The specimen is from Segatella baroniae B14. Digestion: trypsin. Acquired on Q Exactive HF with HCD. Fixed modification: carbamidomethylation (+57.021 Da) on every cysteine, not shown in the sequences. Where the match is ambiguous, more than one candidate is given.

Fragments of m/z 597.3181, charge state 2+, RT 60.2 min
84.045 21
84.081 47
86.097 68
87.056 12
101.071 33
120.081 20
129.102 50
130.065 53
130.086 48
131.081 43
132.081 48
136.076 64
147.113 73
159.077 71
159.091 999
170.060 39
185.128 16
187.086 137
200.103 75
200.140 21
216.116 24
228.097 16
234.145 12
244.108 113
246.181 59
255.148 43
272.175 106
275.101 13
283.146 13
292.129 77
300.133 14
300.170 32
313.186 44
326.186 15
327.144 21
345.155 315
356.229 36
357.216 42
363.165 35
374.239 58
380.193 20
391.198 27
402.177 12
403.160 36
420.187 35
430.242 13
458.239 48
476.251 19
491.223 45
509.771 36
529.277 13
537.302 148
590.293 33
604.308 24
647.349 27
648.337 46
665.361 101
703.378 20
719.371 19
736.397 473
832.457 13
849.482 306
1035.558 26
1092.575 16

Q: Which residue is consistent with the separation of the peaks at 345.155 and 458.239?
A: The peaks are 113.084 apart, matching leucine or isoleucine (L/I) with residue mass 113.084.

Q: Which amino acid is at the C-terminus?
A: K (lysine).

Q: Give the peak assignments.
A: 159.091: imm(W), 736.397: y(6), 345.155: b(3), 849.482: y(7), 537.302: y(4), 244.108: internal GW, 272.175: internal WL-CO, 665.361: y(5), 292.129: internal QY, 200.103: internal AQ, 147.113: y(1), 159.077: b(2), 86.097: imm(L/I), 136.076: imm(Y), 246.181: y(2), 374.239: y(3), 129.102: y(1)-H2O, 458.239: b(4), 130.086: y(1)-NH3, 84.081: imm(K-NH3), 648.337: y(5)-NH3, 491.223: internal AQYQ, 313.186: internal LAQ, 131.081: a(2), 357.216: y(3)-NH3, 356.229: y(3)-H2O, 509.771: y(8)-NH3^2, 420.187: internal QYQ, 363.165: internal AQY, 101.071: imm(Q), 300.170: internal WL, 391.198: internal YQV, 1035.558: y(8), 327.144: b(3)-H2O, 84.045: imm(Q-NH3), 719.371: y(6)-NH3, 476.251: internal LAQY, 1092.575: y(9), 185.128: internal LA, 529.277: b(5), 832.457: y(7)-NH3, 430.242: a(4)

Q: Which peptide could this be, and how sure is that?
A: TGWLAQYQVK [99%]

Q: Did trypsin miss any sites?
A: None present.